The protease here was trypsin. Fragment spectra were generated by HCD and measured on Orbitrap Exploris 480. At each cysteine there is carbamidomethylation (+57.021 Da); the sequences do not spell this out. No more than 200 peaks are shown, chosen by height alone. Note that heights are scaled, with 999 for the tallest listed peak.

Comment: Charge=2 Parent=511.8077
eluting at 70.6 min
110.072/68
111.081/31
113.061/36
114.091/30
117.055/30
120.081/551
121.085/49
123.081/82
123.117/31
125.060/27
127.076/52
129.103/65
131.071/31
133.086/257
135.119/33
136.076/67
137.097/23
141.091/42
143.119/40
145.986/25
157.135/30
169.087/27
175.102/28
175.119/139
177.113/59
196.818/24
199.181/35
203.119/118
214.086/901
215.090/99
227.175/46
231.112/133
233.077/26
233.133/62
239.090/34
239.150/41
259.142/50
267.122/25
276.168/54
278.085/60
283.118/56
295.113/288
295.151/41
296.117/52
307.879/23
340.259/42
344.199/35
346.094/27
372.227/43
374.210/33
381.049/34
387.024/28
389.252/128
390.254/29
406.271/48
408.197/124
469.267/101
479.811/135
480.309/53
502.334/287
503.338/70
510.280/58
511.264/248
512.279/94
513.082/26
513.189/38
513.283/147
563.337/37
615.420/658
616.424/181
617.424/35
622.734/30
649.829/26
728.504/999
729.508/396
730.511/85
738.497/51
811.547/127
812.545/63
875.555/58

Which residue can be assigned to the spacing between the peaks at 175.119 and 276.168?
Here the gap is 101.049, a match for threonine (T) with its residue mass of 101.048.

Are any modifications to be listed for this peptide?
Yes. Mods: oxidation on M2.

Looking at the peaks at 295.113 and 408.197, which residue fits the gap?
The step is 113.084; leucine or isoleucine (L/I) has residue mass 113.084 and matches it.

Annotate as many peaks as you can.
175.119 is y1 | 276.168 is y2 | 389.252 is y3 | 502.334 is y4 | 615.420 is y5 | 728.504 is y6 | 295.113 is b2 | 408.197 is b3 | 259.142 is y2-NH3 | 372.227 is y3-NH3 | 811.547 is y7-CH4SO | 231.112 is b2-CH4SO | 344.199 is b3-CH4SO | 479.811 is p-CH4SO²⁺ | 199.181 is internal IL-CO | 227.175 is internal IL | 340.259 is internal ILL | 374.210 is internal M[Oxidation]IL | 120.081 is imm(F) | 121.085 is imm(F) M+1 | 296.117 is b2 M+1 | 390.254 is y3 M+1 | 480.309 is p-CH4SO²⁺ M+1 | 503.338 is y4 M+1 | 616.424 is y5 M+1 | 617.424 is y5 M+2 | 729.508 is y6 M+1 | 730.511 is y6 M+2 | 812.545 is y7-CH4SO M+1

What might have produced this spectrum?
FM[Oxidation]ILLLTR
Probability correct: 0.99

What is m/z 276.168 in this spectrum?
m/z 276.168 is due to y2, that is, the last 2 residues (TR), charge 1+.

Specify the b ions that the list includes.
b2 and b3.